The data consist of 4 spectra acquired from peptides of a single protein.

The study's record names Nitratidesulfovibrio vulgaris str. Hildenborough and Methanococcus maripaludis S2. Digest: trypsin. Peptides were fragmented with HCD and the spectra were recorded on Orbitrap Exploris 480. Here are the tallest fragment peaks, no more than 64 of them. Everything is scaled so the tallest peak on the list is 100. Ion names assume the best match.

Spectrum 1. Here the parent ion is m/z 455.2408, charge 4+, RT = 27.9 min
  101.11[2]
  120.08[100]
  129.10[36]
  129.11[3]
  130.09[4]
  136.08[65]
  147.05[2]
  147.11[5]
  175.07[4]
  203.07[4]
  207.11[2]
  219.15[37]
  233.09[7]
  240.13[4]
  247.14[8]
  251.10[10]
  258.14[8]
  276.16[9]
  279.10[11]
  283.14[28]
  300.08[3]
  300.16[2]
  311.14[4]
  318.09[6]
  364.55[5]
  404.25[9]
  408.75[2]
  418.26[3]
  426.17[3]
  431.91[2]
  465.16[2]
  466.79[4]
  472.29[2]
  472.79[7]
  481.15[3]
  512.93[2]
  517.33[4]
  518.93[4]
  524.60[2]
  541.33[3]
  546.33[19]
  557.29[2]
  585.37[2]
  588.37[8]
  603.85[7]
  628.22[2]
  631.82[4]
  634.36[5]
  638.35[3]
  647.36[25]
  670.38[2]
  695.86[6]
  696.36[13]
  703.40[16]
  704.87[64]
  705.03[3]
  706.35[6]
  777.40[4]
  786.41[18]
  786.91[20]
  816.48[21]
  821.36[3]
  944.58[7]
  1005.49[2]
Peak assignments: 101.11 = immonium K, 120.08 = immonium F, 129.10 = y1-H2O, 130.09 = y1-NH3, 136.08 = immonium Y, 147.11 = y1, 175.07 = internal DS-CO, 203.07 = internal DS, 219.15 = a2, 247.14 = b2, 251.10 = internal YD-CO, 258.14 = y2-H2O, 276.16 = y2, 279.10 = internal YD, 283.14 = internal FY-CO, 300.08 = internal DSD-H2O, 300.16 = internal LDA, 311.14 = internal FY, 318.09 = internal DSD, 364.55 = y9+++, 404.25 = y3, 408.75 = y7++, 426.17 = internal FYD, 431.91 = y11+++, 465.16 = internal DSDF, 472.79 = y8++, 517.33 = y4, 524.60 = y13+++, 546.33 = y9++, 588.37 = y5, 603.85 = y10++, 638.35 = y11-H2O++, 647.36 = y11++, 695.86 = y12-H2O++, 696.36 = y12-NH3++, 703.40 = y6, 704.87 = y12++, 777.40 = y13-H2O++, 786.41 = y13++, 786.91 = y13++ 13C, 816.48 = y7, 944.58 = y8
Best match: VFYDSDFKLDALKEK
Conf.: 99%
Runners-up: -

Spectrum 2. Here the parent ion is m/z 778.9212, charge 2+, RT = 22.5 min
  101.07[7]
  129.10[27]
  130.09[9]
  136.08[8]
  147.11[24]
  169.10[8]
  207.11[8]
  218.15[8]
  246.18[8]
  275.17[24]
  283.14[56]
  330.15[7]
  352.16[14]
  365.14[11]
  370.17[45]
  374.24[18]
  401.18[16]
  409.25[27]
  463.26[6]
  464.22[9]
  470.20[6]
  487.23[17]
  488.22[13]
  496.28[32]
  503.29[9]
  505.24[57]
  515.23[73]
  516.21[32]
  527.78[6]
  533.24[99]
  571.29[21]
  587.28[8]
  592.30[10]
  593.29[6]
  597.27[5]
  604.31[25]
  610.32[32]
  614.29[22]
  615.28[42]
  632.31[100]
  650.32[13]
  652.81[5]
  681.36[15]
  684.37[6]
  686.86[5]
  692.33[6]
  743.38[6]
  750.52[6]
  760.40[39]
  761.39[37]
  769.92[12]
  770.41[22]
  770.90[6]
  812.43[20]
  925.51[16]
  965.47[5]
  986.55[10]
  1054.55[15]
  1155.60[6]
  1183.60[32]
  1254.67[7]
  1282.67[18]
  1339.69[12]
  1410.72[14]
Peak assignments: 101.07 = immonium Q, 129.10 = y1-H2O, 130.09 = y1-NH3, 147.11 = y1, 218.15 = y2, 275.17 = y3, 374.24 = y4, 463.26 = b8++, 503.29 = y5, 527.78 = b9++, 571.29 = b5, 592.30 = b10++, 684.37 = b6, 769.92 = parent-H2O++, 770.41 = parent-NH3++, 812.43 = b7, 925.51 = b8, 986.55 = y9, 1054.55 = b9, 1155.60 = a10, 1183.60 = b10, 1254.67 = a11, 1282.67 = b11, 1339.69 = b12, 1410.72 = b13
Best match: RLEGDLQIEEVGAK
Conf.: 99%
Runners-up: -

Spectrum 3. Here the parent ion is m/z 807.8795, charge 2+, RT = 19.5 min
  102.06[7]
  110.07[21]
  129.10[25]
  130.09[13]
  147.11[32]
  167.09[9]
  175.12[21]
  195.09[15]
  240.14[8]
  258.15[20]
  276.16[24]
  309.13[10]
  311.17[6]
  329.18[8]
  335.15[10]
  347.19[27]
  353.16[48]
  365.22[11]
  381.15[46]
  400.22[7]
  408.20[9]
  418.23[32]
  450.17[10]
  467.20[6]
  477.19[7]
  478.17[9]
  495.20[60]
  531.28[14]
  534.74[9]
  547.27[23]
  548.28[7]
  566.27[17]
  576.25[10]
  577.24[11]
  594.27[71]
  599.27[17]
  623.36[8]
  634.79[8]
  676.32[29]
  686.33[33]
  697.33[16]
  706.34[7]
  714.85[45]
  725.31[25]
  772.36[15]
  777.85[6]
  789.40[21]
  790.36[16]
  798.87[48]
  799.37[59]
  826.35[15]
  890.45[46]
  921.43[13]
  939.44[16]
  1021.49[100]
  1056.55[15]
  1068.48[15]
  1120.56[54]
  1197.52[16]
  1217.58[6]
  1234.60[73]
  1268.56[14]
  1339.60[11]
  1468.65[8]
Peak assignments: 102.06 = immonium E, 110.07 = immonium H, 129.10 = y1-H2O, 130.09 = y1-NH3, 147.11 = y1, 167.09 = internal GH-CO, 195.09 = internal GH, 258.15 = y2-H2O, 276.16 = y2, 309.13 = internal GHN, 329.18 = y3-H2O, 347.19 = y3, 353.16 = a4, 381.15 = b4, 400.22 = y4-H2O, 408.20 = internal GHNV, 418.23 = y4, 467.20 = a5, 477.19 = b5-H2O, 478.17 = b5-NH3, 495.20 = b5, 534.74 = b10++, 547.27 = y5, 566.27 = a6, 576.25 = b6-H2O, 577.24 = b6-NH3, 594.27 = b6, 599.27 = b11++, 634.79 = b12++, 676.32 = y6, 686.33 = y12++, 714.85 = y13++, 725.31 = b7, 772.36 = y14++, 789.40 = y7, 798.87 = parent-H2O++, 799.37 = parent-NH3++, 826.35 = b8, 890.45 = y8, 921.43 = b9-H2O, 939.44 = b9, 1021.49 = y9, 1068.48 = b10, 1120.56 = y10, 1197.52 = b11, 1217.58 = y11-NH3, 1234.60 = y11, 1268.56 = b12, 1339.60 = b13, 1468.65 = b14
Best match: ADGHNVMTIEEAAEK
Conf.: 99%
Runners-up: -

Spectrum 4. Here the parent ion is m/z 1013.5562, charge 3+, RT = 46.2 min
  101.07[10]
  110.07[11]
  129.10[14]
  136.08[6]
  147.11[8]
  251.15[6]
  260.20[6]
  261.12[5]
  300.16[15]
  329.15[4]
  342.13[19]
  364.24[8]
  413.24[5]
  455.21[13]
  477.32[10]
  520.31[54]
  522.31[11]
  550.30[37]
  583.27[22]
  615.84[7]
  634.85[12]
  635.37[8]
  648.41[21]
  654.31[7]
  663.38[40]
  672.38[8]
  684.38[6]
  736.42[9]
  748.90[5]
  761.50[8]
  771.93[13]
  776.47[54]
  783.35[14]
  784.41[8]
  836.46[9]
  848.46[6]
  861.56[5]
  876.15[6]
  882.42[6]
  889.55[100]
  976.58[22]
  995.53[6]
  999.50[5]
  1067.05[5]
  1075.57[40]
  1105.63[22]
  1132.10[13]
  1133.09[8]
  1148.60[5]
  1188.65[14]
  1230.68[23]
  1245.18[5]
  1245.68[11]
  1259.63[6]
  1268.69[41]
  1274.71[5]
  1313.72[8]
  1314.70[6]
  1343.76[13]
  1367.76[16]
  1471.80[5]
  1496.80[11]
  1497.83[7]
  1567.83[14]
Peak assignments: 101.07 = immonium Q, 110.07 = immonium H, 129.10 = y1-H2O, 136.08 = immonium Y, 147.11 = y1, 251.15 = internal IH, 260.20 = y2, 261.12 = internal PY, 300.16 = b3, 329.15 = internal QAE, 342.13 = internal PDE, 364.24 = internal IIH, 413.24 = b4, 455.21 = internal IPDE, 477.32 = internal IIHI, 520.31 = y4, 522.31 = a5, 550.30 = b5, 583.27 = internal PDELQ, 615.84 = b11++, 634.85 = y10++, 648.41 = y5, 654.31 = internal PDELQA, 663.38 = b6, 672.38 = b12++, 684.38 = y11++, 736.42 = b13++, 748.90 = y12++, 761.50 = y6, 771.93 = b14++, 776.47 = b7, 784.41 = y13++, 836.46 = b15++, 848.46 = y14++, 861.56 = a8, 889.55 = b8, 976.58 = y8, 1067.05 = b19-NH3++, 1075.57 = b19++, 1105.63 = y9, 1132.10 = y19++, 1188.65 = y20++, 1230.68 = b11, 1245.18 = y21++, 1245.68 = y21++ 13C, 1268.69 = y10, 1313.72 = y22++, 1343.76 = b12, 1367.76 = y11, 1471.80 = b13, 1496.80 = y12, 1567.83 = y13
Best match: ADIIHILIPDELQAEVYESQIKPYLK
Conf.: 99%
Runners-up: -

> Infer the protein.
Ketol-acid reductoisomerase (NADP(+)) (ilvC, Q6LZH4, Methanococcus maripaludis).

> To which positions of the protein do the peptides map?
VFYDSDFKLDALKEK (3-17), ADGHNVMTIEEAAEK (58-72), ADIIHILIPDELQAEVYESQIKPYLK (73-98), RLEGDLQIEEVGAK (306-319).

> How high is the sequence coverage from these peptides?
Of the 330 residues in the protein, the peptides cover 70, or 21%.